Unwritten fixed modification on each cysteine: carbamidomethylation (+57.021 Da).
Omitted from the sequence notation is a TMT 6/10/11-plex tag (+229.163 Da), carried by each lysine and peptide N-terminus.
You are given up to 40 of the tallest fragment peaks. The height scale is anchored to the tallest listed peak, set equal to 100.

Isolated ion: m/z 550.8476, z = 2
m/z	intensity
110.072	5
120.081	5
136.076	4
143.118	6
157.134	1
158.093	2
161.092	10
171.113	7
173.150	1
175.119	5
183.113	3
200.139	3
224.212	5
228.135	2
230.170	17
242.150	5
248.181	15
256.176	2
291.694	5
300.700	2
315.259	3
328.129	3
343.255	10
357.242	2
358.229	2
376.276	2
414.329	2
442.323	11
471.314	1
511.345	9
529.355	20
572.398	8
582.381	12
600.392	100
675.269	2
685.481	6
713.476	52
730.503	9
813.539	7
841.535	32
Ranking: {"LVSALQVAA": "99%"}
Molecular formula: C47[13C]4H90N11[15N]O14; Protein match: Adenylate kinase (adk, Q31L26); Organism: Synechococcus elongatus; Observed mass: 1099.681 Da; Residues whose order the peaks leave open: none
Labelled peaks: {"161.092": "y2", "343.255": "b1", "442.323": "b2", "529.355": "b3", "600.392": "b4", "713.476": "b5", "841.535": "b6", "242.150": "y3-H2O", "511.345": "b3-H2O", "582.381": "b4-H2O", "315.259": "a1", "414.329": "a2", "572.398": "a4", "685.481": "a5", "813.539": "a6", "143.118": "internal VA-CO", "171.113": "internal VA", "200.139": "internal QV-CO", "228.135": "internal QV", "230.170": "tag ion"}

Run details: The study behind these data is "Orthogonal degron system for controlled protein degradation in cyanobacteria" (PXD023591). The sample under study is from Synechococcus elongatus PCC 7942 = FACHB-805. Conditions of this sample: strain: PCC 7942; method: TMT labelling, nanoLC-MS/MS Q Exactive HF-X, HCD DDA; mixed conditions: uninduced, 2 h induced, 4 h induced degron system (3 replicates each). Digestion: trypsin.